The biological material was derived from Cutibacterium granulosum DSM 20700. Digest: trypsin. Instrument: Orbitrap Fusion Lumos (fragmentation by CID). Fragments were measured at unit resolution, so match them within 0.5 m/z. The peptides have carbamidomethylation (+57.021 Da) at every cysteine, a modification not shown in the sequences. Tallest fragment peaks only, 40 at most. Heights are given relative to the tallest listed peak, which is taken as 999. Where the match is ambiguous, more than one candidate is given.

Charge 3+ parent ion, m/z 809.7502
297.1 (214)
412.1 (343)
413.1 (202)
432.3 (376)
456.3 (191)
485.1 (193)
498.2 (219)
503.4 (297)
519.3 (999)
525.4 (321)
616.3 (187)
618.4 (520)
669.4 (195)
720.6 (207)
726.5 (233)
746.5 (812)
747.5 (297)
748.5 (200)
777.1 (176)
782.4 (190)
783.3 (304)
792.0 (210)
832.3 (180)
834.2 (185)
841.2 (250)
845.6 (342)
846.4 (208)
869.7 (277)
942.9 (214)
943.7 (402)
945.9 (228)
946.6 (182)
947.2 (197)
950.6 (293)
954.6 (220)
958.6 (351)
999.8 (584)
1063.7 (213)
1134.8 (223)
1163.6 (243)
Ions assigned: y4 432.3; y5 +S 519.3; y6 +V 618.4; y7 +Q 746.5; y8 +V 845.6; y9 +L 958.6; y14^2 720.6; y15^2 +L 777.1; y16^2 +N 834.2; y17^2 +A 869.7; y18^2 +F 942.9; y19^2 +L 999.8; b15^2 792.0; b4-H2O 412.1; b14-H2O^2 726.5; y7 iso1 747.5; y8 iso1 846.4
Match: Q(deam)ADNLFANLSAHDALVQVSGSLR
Confidence in the match: 0.35
Other candidates: QADN(deam)LFANLSAHDALVQVSGSLR (0.30); QADNLFAN(deam)LSAHDALVQVSGSLR (0.25)
Positional isomers that this scan does not fully resolve.
Taxon: Cutibacterium granulosum
Neutral mass: 2426.229 Da